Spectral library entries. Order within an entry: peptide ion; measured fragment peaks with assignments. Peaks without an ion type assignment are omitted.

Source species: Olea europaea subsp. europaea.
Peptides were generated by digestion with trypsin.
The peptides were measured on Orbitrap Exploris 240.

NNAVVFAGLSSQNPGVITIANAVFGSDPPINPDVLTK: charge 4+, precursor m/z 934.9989
120.081 ; intensité 0.27 <imm(F)> | 129.102 ; intensité 0.05 <y1-H2O> | 186.089 ; intensité 0.09 <internal-NA> | 205.098 ; intensité 0.05 <internal-FG> | 229.093 ; intensité 0.31 <b2> |
248.161 ; intensité 0.10 <y2> | 257.125 ; intensité 0.09 <internal-ANA> | 285.156 ; intensité 0.08 <internal-NAV> | 300.131 ; intensité 0.33 <b3> | 361.242 ; intensité 0.10 <y3> |
382.172 ; intensité 0.06 <b4-NH3> | 399.199 ; intensité 0.35 <b4> | 407.155 ; intensité 0.13 <internal-FGSD> | 460.313 ; intensité 0.07 <y4> | 498.265 ; intensité 0.17 <b5> |
547.318 ; intensité 0.91 <y10++> | 672.393 ; intensité 0.23 <y6> | 699.353 ; intensité 0.05 <b7-NH3> | 716.368 ; intensité 0.10 <b7> | 773.398 ; intensité 0.08 <b8> |
786.438 ; intensité 0.15 <y7> | 886.474 ; intensité 0.11 <b9> | 996.569 ; intensité 0.22 <y9> | 1093.624 ; intensité 1.00 <y10> | 1208.629 ; intensité 0.09 <y11> |
1302.627 ; intensité 0.07 <b13> | 1352.723 ; intensité 0.14 <y13> | 1499.766 ; intensité 0.13 <y14>
Est. probability: 99%